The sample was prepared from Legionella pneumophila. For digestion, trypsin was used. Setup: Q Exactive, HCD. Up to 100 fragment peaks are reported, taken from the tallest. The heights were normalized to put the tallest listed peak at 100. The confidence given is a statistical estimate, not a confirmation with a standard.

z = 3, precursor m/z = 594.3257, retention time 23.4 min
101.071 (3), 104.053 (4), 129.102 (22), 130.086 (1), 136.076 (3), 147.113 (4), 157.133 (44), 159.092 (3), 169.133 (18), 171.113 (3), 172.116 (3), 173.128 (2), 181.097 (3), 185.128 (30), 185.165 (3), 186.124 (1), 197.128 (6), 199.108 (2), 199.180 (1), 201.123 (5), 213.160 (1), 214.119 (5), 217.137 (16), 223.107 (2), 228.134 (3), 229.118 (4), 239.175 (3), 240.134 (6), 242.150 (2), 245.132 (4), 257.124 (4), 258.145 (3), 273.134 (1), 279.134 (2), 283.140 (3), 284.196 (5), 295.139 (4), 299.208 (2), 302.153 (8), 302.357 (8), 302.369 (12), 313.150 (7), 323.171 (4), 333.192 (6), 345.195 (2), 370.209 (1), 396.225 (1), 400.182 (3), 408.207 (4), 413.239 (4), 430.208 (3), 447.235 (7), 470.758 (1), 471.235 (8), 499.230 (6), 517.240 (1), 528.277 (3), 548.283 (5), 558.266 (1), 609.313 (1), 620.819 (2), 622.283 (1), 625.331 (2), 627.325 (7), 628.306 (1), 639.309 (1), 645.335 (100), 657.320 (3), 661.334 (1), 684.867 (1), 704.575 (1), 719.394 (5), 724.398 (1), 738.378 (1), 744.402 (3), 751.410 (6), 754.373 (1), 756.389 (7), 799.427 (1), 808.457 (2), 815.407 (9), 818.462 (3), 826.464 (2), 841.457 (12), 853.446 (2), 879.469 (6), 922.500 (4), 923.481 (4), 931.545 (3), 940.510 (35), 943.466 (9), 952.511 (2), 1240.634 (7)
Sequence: ALVEKPTSNPVPTNWK - 99%
PTMs: none
Formula: C81H129N21O24
Theoretical neutral mass: 1779.9519 Da
Precursor error: +1.9 ppm
Explained intensity: 68%
Backbone bonds with an ion: 12 of 15
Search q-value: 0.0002
Measured neutral mass: 1779.955 Da
Residues whose order the peaks leave open: A1-L2, P6-S8
What each peak is:
645.335  y5
157.133  a2
940.510  b9
185.128  b2
129.102  y1-H2O
169.133  internal PV-CO
841.457  y7
313.150  internal PTN
1240.634  y11
627.325  y5-H2O
447.235  y3
240.134  internal EK-H2O
499.230  internal PTNW
333.192  y2
197.128  internal PV
548.283  y4
201.123  internal VE-CO
284.196  b3
923.481  b9-NH3
147.113  y1
295.139  internal PTN-H2O
413.239  b4
229.118  internal VE
323.171  y5++
922.500  b9-H2O
159.092  imm(W)
744.402  y6
185.165  internal LV-CO
181.097  internal PT-H2O
400.182  internal PTSN
171.113  internal PT-CO
430.208  y3-NH3
258.145  internal EK
808.457  b8-H2O
199.108  internal PT
826.464  b8
620.819  y11++
470.758  b9++
684.867  y12++
130.086  y1-NH3
213.160  internal LV
628.306  y5-NH3